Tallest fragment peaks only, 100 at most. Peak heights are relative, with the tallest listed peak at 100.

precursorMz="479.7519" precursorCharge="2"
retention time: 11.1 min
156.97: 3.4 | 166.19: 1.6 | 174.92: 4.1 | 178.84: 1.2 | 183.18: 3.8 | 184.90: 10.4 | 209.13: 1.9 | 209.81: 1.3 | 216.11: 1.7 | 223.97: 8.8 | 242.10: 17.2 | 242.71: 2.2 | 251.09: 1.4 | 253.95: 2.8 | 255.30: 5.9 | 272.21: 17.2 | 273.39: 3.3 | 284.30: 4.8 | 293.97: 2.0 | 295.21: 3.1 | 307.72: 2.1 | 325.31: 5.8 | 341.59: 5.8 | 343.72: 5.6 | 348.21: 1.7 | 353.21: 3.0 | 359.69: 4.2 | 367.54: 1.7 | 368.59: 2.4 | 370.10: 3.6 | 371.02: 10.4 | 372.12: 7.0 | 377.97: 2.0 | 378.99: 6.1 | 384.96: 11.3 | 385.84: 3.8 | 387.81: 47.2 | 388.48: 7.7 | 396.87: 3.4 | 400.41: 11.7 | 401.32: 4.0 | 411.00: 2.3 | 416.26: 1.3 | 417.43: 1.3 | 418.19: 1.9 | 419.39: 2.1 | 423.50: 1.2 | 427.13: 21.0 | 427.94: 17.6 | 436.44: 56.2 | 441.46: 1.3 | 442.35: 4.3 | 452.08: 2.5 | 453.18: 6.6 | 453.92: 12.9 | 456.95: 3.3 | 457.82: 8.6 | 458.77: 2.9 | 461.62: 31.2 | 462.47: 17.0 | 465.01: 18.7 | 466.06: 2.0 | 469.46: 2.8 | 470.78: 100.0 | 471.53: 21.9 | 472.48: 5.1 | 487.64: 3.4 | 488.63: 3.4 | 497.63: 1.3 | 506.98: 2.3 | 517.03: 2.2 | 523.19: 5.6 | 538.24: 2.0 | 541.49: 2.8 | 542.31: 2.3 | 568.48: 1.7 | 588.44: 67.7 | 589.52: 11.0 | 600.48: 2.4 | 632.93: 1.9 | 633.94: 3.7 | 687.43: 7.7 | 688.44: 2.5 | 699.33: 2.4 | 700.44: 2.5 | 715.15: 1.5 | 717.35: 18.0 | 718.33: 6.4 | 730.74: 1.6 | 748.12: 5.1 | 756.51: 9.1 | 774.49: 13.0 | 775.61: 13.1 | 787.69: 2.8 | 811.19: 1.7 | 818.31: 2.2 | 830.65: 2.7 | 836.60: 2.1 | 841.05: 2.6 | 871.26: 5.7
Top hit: SPGETSKPR (prob. 90%)
Modified residues: none
Precursor mass error: +1.3 ppm
Bond coverage: 6 of 8
Order taken from the database: T5-S6, P8-R9
Annotated peaks:
m/z 272.21: y(2)+
m/z 400.41: y(3)+
m/z 588.44: y(5)+
m/z 717.35: y(6)+
m/z 774.49: y(7)+
m/z 387.81: y(7)++
m/z 436.44: y(8)++
m/z 184.90: b(2)+
m/z 242.10: b(3)+
m/z 371.02: b(4)+
m/z 687.43: b(7)+
m/z 700.44: y(6)-NH3+
m/z 223.97: b(3)-H2O+
m/z 353.21: b(4)-H2O+
m/z 756.51: y(7)-H2O+ or a(8)+
m/z 470.78: parent-H2O++
m/z 401.32: y(3)+ isotope
m/z 589.52: y(5)+ isotope
m/z 688.44: b(7)+ isotope
m/z 718.33: y(6)+ isotope

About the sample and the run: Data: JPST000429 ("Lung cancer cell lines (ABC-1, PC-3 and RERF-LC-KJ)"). The sample was prepared from Homo sapiens. Enzyme used for proteolysis: trypsin. Run on LTQ Orbitrap, fragmented with CID. The fragment scans are low resolution (about ±0.5 m/z).